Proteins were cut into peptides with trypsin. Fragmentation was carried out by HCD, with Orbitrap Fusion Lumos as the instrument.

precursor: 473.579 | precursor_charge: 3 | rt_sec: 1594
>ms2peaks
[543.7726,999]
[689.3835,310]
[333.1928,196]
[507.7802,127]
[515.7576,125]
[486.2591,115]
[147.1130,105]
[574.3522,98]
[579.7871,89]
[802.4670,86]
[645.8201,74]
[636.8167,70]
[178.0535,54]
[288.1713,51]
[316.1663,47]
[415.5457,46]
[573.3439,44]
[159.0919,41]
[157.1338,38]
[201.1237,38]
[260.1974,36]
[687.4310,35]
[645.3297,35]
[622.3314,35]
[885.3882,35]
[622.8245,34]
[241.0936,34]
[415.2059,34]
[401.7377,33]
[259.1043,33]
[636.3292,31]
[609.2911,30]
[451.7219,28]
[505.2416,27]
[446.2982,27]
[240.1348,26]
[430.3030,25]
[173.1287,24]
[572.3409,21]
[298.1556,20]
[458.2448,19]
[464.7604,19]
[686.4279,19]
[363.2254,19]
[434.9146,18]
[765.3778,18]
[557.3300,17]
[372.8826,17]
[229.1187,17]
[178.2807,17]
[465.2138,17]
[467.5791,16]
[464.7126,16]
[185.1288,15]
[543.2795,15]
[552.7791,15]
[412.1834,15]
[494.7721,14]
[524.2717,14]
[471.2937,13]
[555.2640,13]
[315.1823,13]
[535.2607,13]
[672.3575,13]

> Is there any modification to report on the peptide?
No modifications to list.

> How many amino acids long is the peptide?
Number of residues: 11.

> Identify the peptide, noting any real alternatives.
#1 ALVRERMDDWK - confident, 99%

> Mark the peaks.
* 543.7726 = b9^2
* 333.1928 = y2
* 486.2591 = b8^2
* 147.1130 = y1
* 636.8167 = b10^2
* 316.1663 = y2-NH3
* 159.0919 = immonium W
* 157.1338 = a2
* 609.2911 = y9-NH3^2
* 363.2254 = b6^2
* 467.5791 = parent-H2O^3
* 185.1288 = b2
* 315.1823 = y2-H2O
* 535.2607 = b9-NH3^2